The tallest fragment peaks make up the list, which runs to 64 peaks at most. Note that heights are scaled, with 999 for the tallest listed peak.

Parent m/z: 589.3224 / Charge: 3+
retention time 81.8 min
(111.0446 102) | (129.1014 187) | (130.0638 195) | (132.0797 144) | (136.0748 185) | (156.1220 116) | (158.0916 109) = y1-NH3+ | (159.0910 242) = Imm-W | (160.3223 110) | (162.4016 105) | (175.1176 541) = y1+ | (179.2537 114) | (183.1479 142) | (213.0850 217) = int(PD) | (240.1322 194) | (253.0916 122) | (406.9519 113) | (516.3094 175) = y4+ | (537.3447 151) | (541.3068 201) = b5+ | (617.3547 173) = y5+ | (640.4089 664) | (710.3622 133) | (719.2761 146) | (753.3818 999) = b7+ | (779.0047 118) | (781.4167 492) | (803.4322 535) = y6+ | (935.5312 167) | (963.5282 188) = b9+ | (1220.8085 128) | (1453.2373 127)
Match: RPSTVPDPLWTVIER, probability 90%
Theoretical neutral mass: 1764.9523 Da | Cleavages seen: 6 of 14 | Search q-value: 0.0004 | Source protein: Serine/threonine-protein kinase PkaA (pkaA, P54739) | Location: 240-254 | Species: Streptomyces coelicolor | Order not shown by the fragments: R1-V5, P6-D7, P8-L9, V12-E14

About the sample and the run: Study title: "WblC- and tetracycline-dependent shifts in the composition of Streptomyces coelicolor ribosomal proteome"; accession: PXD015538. Taxonomy: Streptomyces coelicolor A3(2). Experimental condition: strain: A3(2); material: 70S ribosome fraction; genotype: wblC deletion mutant; treatment: tetracycline; dose: 0.25 µg/ml; time: 2 h. The peptides result from digestion with trypsin. The measurements used Q Exactive as the mass spectrometer and HCD for fragmentation.